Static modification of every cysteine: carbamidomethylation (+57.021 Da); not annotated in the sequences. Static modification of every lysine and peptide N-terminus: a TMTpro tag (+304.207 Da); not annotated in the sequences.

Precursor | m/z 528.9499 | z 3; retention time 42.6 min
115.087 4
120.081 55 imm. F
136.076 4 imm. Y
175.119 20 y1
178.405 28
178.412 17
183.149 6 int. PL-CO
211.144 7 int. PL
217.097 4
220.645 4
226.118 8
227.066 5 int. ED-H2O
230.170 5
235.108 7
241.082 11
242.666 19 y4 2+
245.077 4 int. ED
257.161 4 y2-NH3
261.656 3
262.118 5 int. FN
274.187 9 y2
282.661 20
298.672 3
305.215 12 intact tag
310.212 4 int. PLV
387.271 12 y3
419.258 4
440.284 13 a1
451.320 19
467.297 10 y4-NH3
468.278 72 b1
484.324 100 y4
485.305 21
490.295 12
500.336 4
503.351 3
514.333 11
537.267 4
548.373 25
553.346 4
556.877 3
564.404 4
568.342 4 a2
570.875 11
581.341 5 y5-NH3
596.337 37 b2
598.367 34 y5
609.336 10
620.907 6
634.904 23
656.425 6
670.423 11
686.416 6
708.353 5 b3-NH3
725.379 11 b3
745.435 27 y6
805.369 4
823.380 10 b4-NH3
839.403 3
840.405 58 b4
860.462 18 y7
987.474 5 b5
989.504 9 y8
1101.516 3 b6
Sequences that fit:
- YQEDFNPLVR, 99%
Molecular formula: C66[13C]7H110N16[15N]2O21
Calculated monoisotopic mass: 1583.8268 Da
Intensity explained: 66%
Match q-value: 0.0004
Organism: Homo sapiens
Observed mass: 1583.828 Da

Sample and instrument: The sample under study is from Homo sapiens. Sample details: strain: HCT116; material: cell lysate; extract: soluble fraction after 48-58 °C heat gradient; multiplexed treatments: water control, O-acetyl-ADP-ribose, ADP-ribose, nicotinamide, NAD, AMP (1 mM each). Protein digestion was performed with trypsin. Fragment spectra were generated by HCD and measured on Orbitrap Fusion Lumos.